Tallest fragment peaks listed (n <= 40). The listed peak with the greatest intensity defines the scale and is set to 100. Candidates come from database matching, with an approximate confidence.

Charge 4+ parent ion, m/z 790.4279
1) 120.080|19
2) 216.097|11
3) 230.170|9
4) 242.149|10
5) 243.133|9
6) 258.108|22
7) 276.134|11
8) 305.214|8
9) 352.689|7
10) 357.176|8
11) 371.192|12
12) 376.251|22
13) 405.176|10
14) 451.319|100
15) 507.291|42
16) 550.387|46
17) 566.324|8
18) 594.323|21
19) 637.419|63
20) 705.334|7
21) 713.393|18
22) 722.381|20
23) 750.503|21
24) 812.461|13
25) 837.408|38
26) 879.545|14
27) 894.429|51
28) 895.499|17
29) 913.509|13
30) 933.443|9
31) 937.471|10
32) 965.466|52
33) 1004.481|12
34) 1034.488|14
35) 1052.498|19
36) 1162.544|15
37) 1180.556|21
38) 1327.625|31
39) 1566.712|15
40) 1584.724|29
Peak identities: 120.080 is imm(F), 216.097 is int. SQ, 242.149 is int. LQ, 243.133 is int. EL, 258.108 is int. QE, 276.134 is int. QF, 305.214 is whole tag, 357.176 is int. QEV, 371.192 is int. LQE, 376.251 is b1, 405.176 is int. FQE, 451.319 is y1, 507.291 is b2, 550.387 is y2, 566.324 is a3, 594.323 is b3, 637.419 is y3, 722.381 is b4, 750.503 is y4, 837.408 is b5, 879.545 is y5, 894.429 is b6, 937.471 is a7, 965.466 is b7, 1034.488 is b8-H2O, 1052.498 is b8, 1162.544 is b9-H2O, 1180.556 is b9, 1327.625 is b10, 1566.712 is b12-H2O, 1584.724 is b12
Proposed peptide: (tmtpro)-AMSQDGASQFQEVILQELELSVK(tmtpro) - high, 99%
Modifications: a TMTpro tag on the N-terminus and a TMTpro tag on K23
Formula: C126[13C]14H230N30[15N]4O45S
Calculated monoisotopic mass: 3157.6826 Da
Error: -0.0 ppm
Matched intensity: 88%
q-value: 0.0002
Protein match: UTP--glucose-1-phosphate uridylyltransferase (Ugp2, Q91ZJ5)
Location: 11-33

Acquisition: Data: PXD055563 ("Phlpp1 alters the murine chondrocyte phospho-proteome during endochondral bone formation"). The biological source of the sample is Mus musculus. Sample conditions: material: chondrocytes; extract: total protein (unenriched); fraction: 02. Peptides were produced with trypsin as the protease. Mass spectrometer: Orbitrap Fusion Lumos.